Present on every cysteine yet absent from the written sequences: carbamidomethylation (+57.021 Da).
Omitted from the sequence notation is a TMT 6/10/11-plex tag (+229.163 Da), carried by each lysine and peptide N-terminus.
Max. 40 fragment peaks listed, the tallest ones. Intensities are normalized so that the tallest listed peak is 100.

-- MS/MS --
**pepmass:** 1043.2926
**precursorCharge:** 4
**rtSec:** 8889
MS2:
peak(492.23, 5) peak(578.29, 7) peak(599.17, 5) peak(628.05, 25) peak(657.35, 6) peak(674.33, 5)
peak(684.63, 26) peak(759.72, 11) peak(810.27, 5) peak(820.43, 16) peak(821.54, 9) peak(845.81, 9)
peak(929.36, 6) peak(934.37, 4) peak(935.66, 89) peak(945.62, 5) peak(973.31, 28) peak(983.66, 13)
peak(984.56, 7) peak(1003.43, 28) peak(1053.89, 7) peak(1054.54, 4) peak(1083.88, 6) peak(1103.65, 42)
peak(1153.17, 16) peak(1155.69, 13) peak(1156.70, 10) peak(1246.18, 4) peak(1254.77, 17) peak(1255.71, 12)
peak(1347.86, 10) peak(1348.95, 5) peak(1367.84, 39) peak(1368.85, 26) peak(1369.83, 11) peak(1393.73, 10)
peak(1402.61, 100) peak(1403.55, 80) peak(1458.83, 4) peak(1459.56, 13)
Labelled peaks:
  1347.86 y13
  674.33 y13 2+
  759.72 y15 2+
  810.27 y16 2+
  845.81 y17 2+
  945.62 y19 2+
  1003.43 y20 2+
  1053.89 y21 2+
  1402.61 y28 2+
  1458.83 y29 2+
  973.31 y29 3+
  820.43 b5
  983.66 b6
  1155.69 b8
  1254.77 b9
  628.05 b9 2+
  1367.84 b10
  684.63 b10 2+
  821.54 b5 13C
  984.56 b6 13C
  1156.70 b8 13C
  1255.71 b9 13C
  1348.95 y13 13C
  1368.85 b10 13C
Best match: LNSLYYGDVLPTDDAVVTDEAATGIPLVTAEGPHTAVR
Estimated confidence: probable, 90%
Runners-up: -
Chemical formula: C182[13C]4H294N45[15N]O62
Monoisotopic mass: 4169.1371 Da
Mass error: +1.0 ppm
Matched intensity: 58%
Bond coverage: 12 of 37
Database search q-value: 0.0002
From protein: Oligoendopeptidase F (PAPYR_8097, A0ABQ8UG04)
Measured neutral mass: 4169.141 Da

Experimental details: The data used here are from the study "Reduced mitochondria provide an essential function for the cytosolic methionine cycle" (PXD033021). Sample source (organism): Paratrimastix pyriformis. Experimental condition: material: cells; tmt channels: differential centrifugation subcellular fractions (LOPIT). Digestion enzyme: trypsin. Data were collected with CID fragmentation on Orbitrap Fusion. Fragments were measured at unit resolution, so match them within 0.5 m/z.